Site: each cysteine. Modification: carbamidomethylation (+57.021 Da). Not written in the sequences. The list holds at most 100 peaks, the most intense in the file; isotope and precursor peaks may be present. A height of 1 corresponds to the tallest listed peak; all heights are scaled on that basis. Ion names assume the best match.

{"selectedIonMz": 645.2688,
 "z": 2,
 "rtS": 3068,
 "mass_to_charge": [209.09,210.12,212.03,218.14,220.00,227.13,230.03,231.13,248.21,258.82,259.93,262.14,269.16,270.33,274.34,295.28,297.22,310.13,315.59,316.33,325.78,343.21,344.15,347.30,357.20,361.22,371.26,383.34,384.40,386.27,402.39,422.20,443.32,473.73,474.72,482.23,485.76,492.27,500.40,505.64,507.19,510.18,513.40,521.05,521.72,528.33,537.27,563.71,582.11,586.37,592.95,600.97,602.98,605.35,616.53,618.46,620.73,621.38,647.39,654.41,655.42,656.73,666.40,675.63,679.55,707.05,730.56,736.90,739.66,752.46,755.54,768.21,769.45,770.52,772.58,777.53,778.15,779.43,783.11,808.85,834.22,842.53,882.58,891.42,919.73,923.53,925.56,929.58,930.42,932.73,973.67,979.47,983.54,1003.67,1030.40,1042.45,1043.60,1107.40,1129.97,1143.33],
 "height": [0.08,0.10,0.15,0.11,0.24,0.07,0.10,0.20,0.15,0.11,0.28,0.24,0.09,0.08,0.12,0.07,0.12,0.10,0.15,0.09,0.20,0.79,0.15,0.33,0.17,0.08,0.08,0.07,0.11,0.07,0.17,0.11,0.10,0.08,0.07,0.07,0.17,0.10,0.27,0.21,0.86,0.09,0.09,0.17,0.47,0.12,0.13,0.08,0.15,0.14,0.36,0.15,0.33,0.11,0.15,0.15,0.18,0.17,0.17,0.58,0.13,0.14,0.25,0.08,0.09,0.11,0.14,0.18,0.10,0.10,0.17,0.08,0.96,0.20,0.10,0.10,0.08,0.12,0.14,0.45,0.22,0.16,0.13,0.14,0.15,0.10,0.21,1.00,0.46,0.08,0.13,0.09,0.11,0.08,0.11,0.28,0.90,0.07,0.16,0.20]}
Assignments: 220.00 -> a2, 230.03 -> b2-H2O, 248.21 -> b2, 343.21 -> b3-H2O, 347.30 -> y3, 361.22 -> b3, 507.19 -> y4, 521.05 -> b4, 521.72 -> y8++, 654.41 -> y5, 655.42 -> y5 isotope, 769.45 -> y6, 770.52 -> y6 isotope, 929.58 -> y7, 930.42 -> y7 isotope, 1030.40 -> b8, 1042.45 -> y8, 1143.33 -> b9
Shortlist:
#1 CSLCDFCSLK (0.99)
PTMs: only the fixed ones; Formula: C52H84N14O18S3; Error: -1.5 ppm; Explained intensity: 37%; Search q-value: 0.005; Residues the ladder does not order: C1-S2

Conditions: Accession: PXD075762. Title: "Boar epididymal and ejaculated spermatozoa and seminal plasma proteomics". The sample was obtained from Sus scrofa domesticus. The study characterises the proteomes of boar epididymal spermatozoa, ejaculated spermatozoa and seminal plasma to identify seminal plasma proteins bound to ejaculated sperm. Pooled samples from several boars were separated by SDS-PAGE into 20 gel bands each, and each band was analysed by nanoLC-MS/MS, in technical triplicate for the sperm samples. Sample details: strain: Pietrain; material: epididymal spermatozoa; health: mature fertile; fraction: gel band 16; extract: SDS extraction, SDS-PAGE in-gel tryptic digest. Peptides were generated by digestion with trypsin. Precursors were fragmented using CID; instrument: LTQ Orbitrap Velos. Fragments were measured at unit resolution, so match them within 0.5 m/z.